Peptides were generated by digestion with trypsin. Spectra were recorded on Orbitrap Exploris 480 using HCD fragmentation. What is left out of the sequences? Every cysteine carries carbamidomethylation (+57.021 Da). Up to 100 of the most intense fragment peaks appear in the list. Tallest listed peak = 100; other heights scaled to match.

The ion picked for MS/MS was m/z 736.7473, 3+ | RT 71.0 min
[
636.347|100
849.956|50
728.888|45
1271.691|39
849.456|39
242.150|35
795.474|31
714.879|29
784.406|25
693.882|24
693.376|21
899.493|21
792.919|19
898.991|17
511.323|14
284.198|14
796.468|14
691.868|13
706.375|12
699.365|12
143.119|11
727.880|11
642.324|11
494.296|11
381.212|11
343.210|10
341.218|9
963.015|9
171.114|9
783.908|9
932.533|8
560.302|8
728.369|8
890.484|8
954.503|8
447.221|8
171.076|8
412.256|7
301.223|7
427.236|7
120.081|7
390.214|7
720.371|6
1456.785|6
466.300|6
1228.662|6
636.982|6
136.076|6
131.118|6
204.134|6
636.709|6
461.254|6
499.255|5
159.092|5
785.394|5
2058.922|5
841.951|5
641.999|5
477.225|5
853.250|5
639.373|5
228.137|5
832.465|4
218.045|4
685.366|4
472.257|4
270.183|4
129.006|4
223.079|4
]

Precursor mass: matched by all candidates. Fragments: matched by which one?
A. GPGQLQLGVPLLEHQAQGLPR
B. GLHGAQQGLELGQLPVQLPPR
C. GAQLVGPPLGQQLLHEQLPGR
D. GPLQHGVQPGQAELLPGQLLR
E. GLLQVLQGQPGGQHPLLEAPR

The answer is E.

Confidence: confident, 99%
Peak identities:
  343.210 y3+
  472.257 y4+
  795.474 y7+
  932.533 y8+
  1271.691 y12+
  636.347 y12++
  1456.785 y14+
  728.888 y14++
  792.919 y15++
  849.456 y16++
  898.991 y17++
  963.015 y18++
  171.114 b2+
  284.198 b3+
  412.256 b4+
  511.323 b5+
  691.868 y13-NH3++
  720.371 y14-NH3++
  783.908 y15-H2O++
  784.406 y15-NH3++
  890.484 y17-NH3++
  954.503 y18-NH3++
  494.296 b5-NH3+
  143.119 a2+
  228.137 internal QV
  242.150 internal LQ
  341.218 internal LQV
  849.956 y16++ M+1
  899.493 y17++ M+1